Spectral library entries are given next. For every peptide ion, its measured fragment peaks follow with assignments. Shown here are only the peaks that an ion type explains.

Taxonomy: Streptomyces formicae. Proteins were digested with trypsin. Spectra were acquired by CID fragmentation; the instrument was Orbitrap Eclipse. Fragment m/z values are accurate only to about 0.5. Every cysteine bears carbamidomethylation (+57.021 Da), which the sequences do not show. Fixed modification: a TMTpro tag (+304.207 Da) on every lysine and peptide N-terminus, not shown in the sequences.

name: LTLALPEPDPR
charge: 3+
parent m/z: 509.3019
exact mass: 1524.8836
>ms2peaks
272.2=39 = y2, 352.2=32 = b4²⁺, 355.7=77 = y6²⁺, 408.7=70 = b5²⁺, 412.2=9 = y7²⁺
439.2=27 = y8-NH3²⁺ or y8-H2O²⁺, 457.3=3 = b6²⁺, 484.2=8 = y4, 485.2=3 = y4+i, 491.3=6 = a2
613.2=2 = y5, 627.8=8 = b9²⁺, 703.5=54 = b4, 704.4=13 = b4+i, 710.4=100 = y6
711.3=23 = y6+i, 816.5=67 = b5, 817.5=17 = b5+i
$$$$
ID confidence: very strong, 99%

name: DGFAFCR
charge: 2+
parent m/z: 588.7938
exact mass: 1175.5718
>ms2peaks
318.1=10 = y2-NH3, 420.3=67 = b1, 465.1=5 = y3-NH3, 536.3=4 = y4-NH3, 579.8=20 = parent-H2O²⁺
624.3=9 = b3, 695.4=21 = b4, 757.3=100 = y6, 758.4=9 = y6+i, 842.4=27 = b5
843.3=4 = b5+i, 1002.4=11 = b6, 1003.4=5 = b6+i
$$$$
ID confidence: very strong, 99%